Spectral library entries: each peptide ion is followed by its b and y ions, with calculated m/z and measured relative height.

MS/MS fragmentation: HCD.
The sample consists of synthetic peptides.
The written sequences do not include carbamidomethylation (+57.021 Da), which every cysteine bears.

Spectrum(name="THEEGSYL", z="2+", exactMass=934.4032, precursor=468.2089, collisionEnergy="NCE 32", mass=np.array([132.102,239.114,295.165,368.156,497.199,554.221,641.253,804.316]), ab=np.array([999,549,230,380,230,230,779,190]), label=["y1","b2","y2","b3","b4","b5","b6","b7"])

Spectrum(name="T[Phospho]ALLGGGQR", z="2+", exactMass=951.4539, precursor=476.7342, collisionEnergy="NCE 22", mass=np.array([175.119,253.058,303.178,350.709,360.199,366.142,386.227,417.220,474.242,479.227,587.326,650.291,700.410,771.447]), ab=np.array([20,70,10,90,50,509,40,160,929,30,999,80,180,90]), label=["y1","b2","y2","y7^2","y3","b3","y8^2","y4","y5","b4","y6","b7","y7","y8"])

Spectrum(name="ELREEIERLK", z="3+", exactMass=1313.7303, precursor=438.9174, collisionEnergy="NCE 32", mass=np.array([147.113,208.653,243.134,260.197,273.174,329.716,399.235,416.298,458.759,528.278,536.809,545.341,584.820,593.351,657.320,658.425,787.467,899.447]), ab=np.array([370,30,50,120,30,70,140,260,30,460,290,999,250,410,400,250,50,50]), label=["y1","y3^2","b2","y2","y4^2","y5^2","b3","y3","y7^2","b4","y8^2","y4","b9^2","y9^2","b5","y5","y6","b7"])

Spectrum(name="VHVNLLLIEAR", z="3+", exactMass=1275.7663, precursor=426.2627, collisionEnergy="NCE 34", mass=np.array([175.119,237.135,244.645,246.156,336.203,375.199,450.246,488.283,563.330,601.367,676.414,714.451,789.498]), ab=np.array([290,490,30,779,250,559,519,819,829,999,200,40,30]), label=["y1","b2","y4^2","y2","b3","y3","b4","y4","b5","y5","b6","y6","b7"])

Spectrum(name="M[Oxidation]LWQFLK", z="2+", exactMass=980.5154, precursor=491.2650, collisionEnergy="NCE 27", mass=np.array([147.113,260.197,261.127,361.205,407.265,447.206,535.324,575.265,721.403,834.487]), ab=np.array([250,100,220,40,190,100,280,50,999,190]), label=["y1","y2","b2","y5^2","y3","b3","y4","b4","y5","y6"])

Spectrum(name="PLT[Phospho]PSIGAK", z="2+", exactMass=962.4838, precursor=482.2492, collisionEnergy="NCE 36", mass=np.array([147.113,211.144,218.150,275.171,286.674,388.255,392.158,475.287,572.340,576.243,866.438]), ab=np.array([410,370,130,509,80,300,280,270,999,20,30]), label=["y1","b2","y2","y3","y6^2","y4","b3","y5","y6","b5","y8"])

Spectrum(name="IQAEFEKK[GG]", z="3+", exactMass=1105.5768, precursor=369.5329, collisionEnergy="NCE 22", mass=np.array([242.150,313.187,333.184,389.251,397.706,433.224,442.230,518.293,589.298,665.362,718.341,794.404]), ab=np.array([999,230,280,509,100,460,340,420,160,969,60,210]), label=["b2","b3","y4^2","y2","y5^2","y6^2","b4","y3","b5","y4","b6","y5"])

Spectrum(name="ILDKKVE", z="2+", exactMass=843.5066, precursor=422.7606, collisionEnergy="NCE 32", mass=np.array([148.060,227.175,247.129,252.163,309.676,342.202,349.234,366.219,375.224,470.297,503.319,598.392,618.346,697.461,731.430]), ab=np.array([300,170,70,50,100,40,20,679,589,20,529,60,999,100,649]), label=["y1","b2","y2","y4^2","y5^2","b3","b6^2","y6^2","y3","b4","y4","b5","y5","b6","y6"])

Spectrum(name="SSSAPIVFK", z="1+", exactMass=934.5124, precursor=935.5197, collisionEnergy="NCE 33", mass=np.array([147.113,262.103,294.181,333.140,393.250,430.193,506.334,543.277,603.386,642.346,674.424,761.456]), ab=np.array([160,50,450,220,599,370,40,300,999,150,150,90]), label=["y1","b3","y2","b4","y3","b5","y4","b6","y5","b7","y6","y7"])

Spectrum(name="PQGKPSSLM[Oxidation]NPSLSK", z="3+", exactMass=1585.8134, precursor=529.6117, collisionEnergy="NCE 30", mass=np.array([147.113,226.119,234.145,266.160,283.140,298.164,347.229,396.700,398.222,411.235,434.261,471.739,496.758,508.288,528.761,531.314,588.800,595.320,620.803,645.357,677.345,681.358,682.352,720.861,745.388,792.392,795.436,905.476,942.471,992.508,1079.540,1176.593]), ab=np.array([340,470,619,40,40,30,160,40,50,200,130,180,60,999,190,769,599,60,160,480,70,709,190,50,450,370,130,40,40,110,50,250]), label=["y1","b2","y2","y5^2","b3","b6^2","y3","y7^2","b8^2","b4","y4","b9^2","y9^2","b5","b10^2","y5","y11^2","b6","b12^2","y6","b13^2","y13^2","b7","b14^2","y14^2","y7","b8","y8","b9","y9","y10","y11"])